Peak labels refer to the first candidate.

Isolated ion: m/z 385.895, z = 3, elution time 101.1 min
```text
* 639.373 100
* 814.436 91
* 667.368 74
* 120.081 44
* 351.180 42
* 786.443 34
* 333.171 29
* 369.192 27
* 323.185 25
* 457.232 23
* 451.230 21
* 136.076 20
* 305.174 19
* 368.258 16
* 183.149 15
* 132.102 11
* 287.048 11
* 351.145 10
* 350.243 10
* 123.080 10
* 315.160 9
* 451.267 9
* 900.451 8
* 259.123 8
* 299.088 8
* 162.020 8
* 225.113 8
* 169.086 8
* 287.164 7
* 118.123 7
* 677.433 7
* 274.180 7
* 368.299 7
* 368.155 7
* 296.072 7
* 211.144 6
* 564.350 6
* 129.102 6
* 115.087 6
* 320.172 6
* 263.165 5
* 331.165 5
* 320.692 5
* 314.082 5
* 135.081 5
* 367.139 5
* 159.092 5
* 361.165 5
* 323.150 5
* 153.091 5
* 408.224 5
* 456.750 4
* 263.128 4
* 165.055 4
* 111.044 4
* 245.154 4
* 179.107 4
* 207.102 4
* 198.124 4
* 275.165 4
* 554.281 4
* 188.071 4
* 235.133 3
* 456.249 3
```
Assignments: 639.37 is a_5 | 814.44 is b_6 | 667.37 is b_5 | 120.08 is imm. F | 786.44 is a_6 | 457.23 is b_3 | 136.08 is imm. Y | 132.10 is y_1 | 320.17 is b_2 | 554.28 is b_4 | 456.25 is b_7^2+
Call: YRHPLFPLL
Certainty: 99%
Chemical formula: C58H86N14O11
Explained intensity: 47%
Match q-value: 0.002
Measured neutral mass: 1154.663 Da

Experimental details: Sample from Homo sapiens. The workflow contained no protease digestion step. The instrument was Orbitrap Ascend.